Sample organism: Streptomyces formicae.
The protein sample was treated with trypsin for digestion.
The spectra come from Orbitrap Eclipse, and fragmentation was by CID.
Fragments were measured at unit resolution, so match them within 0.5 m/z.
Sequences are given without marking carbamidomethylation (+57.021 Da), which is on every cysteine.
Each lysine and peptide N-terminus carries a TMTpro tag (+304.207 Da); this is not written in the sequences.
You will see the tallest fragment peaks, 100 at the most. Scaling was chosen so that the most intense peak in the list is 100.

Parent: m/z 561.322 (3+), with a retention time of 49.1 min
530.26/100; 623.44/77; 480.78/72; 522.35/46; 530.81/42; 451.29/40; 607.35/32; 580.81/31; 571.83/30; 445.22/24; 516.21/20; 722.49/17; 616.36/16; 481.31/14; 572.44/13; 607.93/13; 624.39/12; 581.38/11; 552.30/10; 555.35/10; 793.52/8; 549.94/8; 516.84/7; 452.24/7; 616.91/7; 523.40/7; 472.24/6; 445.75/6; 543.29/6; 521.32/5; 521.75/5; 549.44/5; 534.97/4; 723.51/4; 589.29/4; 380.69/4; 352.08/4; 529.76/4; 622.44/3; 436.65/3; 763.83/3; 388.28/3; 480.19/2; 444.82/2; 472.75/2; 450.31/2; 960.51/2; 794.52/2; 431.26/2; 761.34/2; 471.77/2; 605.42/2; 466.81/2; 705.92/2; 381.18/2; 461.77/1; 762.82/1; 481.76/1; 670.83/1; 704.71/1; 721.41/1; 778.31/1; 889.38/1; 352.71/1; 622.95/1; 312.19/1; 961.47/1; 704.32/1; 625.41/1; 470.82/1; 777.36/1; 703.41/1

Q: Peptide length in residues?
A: Residues: 10.

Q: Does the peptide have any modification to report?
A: None.

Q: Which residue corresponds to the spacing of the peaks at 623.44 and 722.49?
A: The spacing of 99.05 matches valine (V), whose residue mass is 99.07.

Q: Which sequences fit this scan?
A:
* FHNGEAVTAK | 99%

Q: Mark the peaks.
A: y1 = 451.29, y2 = 522.35, y3 = 623.44, y4 = 722.49, y5 = 793.52, b2 = 589.29, b4++ = 380.69, b5++ = 445.22, b6++ = 480.78, b7++ = 530.26, b8++ = 580.81, y5-H2O++ = 388.28, b7-H2O++ = 521.32, b8-H2O++ = 571.83, precursor-H2O+++ = 555.35, y2 13C = 523.40, y3 13C = 624.39, y4 13C = 723.51, y5 13C = 794.52

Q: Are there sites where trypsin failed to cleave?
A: Zero.

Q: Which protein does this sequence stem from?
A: Dipeptide-binding ABC transporter, periplasmic substrate-binding component (KY5_5211, A0A291QEU3), residues 110 to 119.

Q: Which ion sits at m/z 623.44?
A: It is y3 at m/z 623.44: the last 3 residues (TAK), charge 1+.

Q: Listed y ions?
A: y1, y2, y3, y4 and y5.